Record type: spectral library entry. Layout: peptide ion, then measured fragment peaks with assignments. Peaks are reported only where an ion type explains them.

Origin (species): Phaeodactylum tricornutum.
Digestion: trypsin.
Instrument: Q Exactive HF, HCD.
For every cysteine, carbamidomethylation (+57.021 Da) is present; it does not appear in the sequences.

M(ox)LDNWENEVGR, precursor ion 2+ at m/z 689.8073
mz = 1118.482; i = 2613; assignment = y9
mz = 1004.454; i = 2449; assignment = y8 iso1
mz = 1003.455; i = 2095; assignment = y8
mz = 889.417; i = 2171; assignment = y7
mz = 703.337; i = 7477; assignment = y6
mz = 574.291; i = 3281; assignment = y5
mz = 460.254; i = 1498; assignment = y4
mz = 358.141; i = 2690; assignment = b3-H2O
mz = 343.164; i = 2287; assignment = y6-H2O 2+
mz = 331.208; i = 2033; assignment = y3
mz = 261.127; i = 2073; assignment = b2
mz = 233.133; i = 10000; assignment = a2
mz = 232.140; i = 3127; assignment = y2
mz = 197.127; i = 1665; assignment = b2-CH4SO
mz = 175.119; i = 5753; assignment = y1
mz = 159.092; i = 1878; assignment = Imm-W
Match confidence: 99%

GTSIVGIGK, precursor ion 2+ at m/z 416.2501
mz = 673.425; i = 2281; assignment = y7
mz = 586.393; i = 1259; assignment = y6
mz = 473.308; i = 8838; assignment = y5
mz = 374.239; i = 8848; assignment = y4
mz = 357.212; i = 2637; assignment = y4-NH3
mz = 341.182; i = 362; assignment = b4-H2O
mz = 317.218; i = 2625; assignment = y3
mz = 300.193; i = 432; assignment = y3-NH3
mz = 270.181; i = 1072; assignment = int IVG
mz = 237.156; i = 343; assignment = y5 2+
mz = 228.098; i = 2971; assignment = b3-H2O
mz = 213.160; i = 933; assignment = int IV
mz = 204.134; i = 10000; assignment = y2
mz = 201.124; i = 2729; assignment = int SI
mz = 187.107; i = 824; assignment = y2-NH3
mz = 186.123; i = 2487; assignment = y2-H2O
mz = 185.165; i = 1136; assignment = int IV-CO
mz = 183.113; i = 400; assignment = int SI-H2O
mz = 173.129; i = 6436; assignment = int SI-CO
mz = 171.112; i = 748; assignment = int GI
mz = 159.076; i = 2603; assignment = b2
mz = 147.113; i = 3062; assignment = y1
mz = 143.117; i = 1055; assignment = int GI-CO
mz = 141.066; i = 2355; assignment = b2-H2O
mz = 131.081; i = 5366; assignment = a2
mz = 130.087; i = 1716; assignment = y1-NH3
mz = 129.102; i = 4946; assignment = y1-H2O
Match confidence: 99%

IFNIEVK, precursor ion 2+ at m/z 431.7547
mz = 749.416; i = 1032; assignment = y6
mz = 602.350; i = 1410; assignment = y5
mz = 357.216; i = 822; assignment = y3-H2O
mz = 357.174; i = 1005; assignment = int NIE
mz = 246.181; i = 2844; assignment = y2
mz = 233.164; i = 2446; assignment = a2
mz = 147.113; i = 5215; assignment = y1
mz = 130.086; i = 2922; assignment = y1-NH3
mz = 129.102; i = 3845; assignment = y1-H2O
mz = 120.081; i = 10000; assignment = Imm-F
mz = 102.055; i = 2427; assignment = Imm-E
Match confidence: 95%

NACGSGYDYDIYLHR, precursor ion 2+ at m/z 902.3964
mz = 1094.523; i = 3475; assignment = y8
mz = 979.490; i = 9483; assignment = y7
mz = 816.425; i = 2397; assignment = y6
mz = 701.405; i = 10000; assignment = y5
mz = 588.326; i = 3701; assignment = y4
mz = 312.176; i = 2529; assignment = y2
mz = 295.150; i = 2323; assignment = y2-NH3
mz = 175.119; i = 9051; assignment = y1
mz = 158.092; i = 3842; assignment = a2
mz = 136.076; i = 5016; assignment = Imm-Y
mz = 133.043; i = 9254; assignment = Imm-C(cam)
Match confidence: 90%

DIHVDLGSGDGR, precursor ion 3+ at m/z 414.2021
mz = 580.273; i = 3624; assignment = b5
mz = 530.230; i = 1315; assignment = y6-H2O
mz = 491.221; i = 1820; assignment = y5
mz = 465.245; i = 1196; assignment = b4
mz = 404.188; i = 3004; assignment = y4
mz = 366.178; i = 3277; assignment = b3
mz = 347.166; i = 2119; assignment = y3
mz = 232.140; i = 7674; assignment = y2
mz = 211.107; i = 3344; assignment = b2-H2O
mz = 201.123; i = 4975; assignment = a2
mz = 175.119; i = 10000; assignment = y1
mz = 158.092; i = 2641; assignment = y1-NH3
mz = 112.087; i = 1383; assignment = Imm-R-NH3
mz = 110.072; i = 3752; assignment = Imm-H
Match confidence: 99%